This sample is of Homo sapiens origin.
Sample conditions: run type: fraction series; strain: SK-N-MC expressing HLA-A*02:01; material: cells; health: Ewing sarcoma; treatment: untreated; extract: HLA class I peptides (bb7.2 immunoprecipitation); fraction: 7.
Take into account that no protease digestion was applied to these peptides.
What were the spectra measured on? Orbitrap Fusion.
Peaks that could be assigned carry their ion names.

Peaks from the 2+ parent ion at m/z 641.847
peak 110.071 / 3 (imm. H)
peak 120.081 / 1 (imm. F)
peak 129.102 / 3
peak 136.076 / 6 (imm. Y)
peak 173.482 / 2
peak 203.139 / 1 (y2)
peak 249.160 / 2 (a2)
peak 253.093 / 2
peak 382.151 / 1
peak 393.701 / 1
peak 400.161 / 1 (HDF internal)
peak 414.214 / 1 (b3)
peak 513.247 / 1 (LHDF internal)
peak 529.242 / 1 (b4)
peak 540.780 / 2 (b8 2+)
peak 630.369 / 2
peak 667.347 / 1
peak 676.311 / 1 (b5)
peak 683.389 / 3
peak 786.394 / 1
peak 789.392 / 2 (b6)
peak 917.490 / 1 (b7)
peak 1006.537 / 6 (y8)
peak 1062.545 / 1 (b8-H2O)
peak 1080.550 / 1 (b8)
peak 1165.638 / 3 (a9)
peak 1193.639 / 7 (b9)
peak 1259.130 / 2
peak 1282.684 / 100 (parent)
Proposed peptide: YLHDFLKYLA (almost certain, 99%)
Molecular formula: C64H91N13O15
Calculated monoisotopic mass: 1281.6758 Da
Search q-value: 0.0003
Precursor neutral mass: 1281.679 Da
Residues whose order the peaks leave open: Y1-L2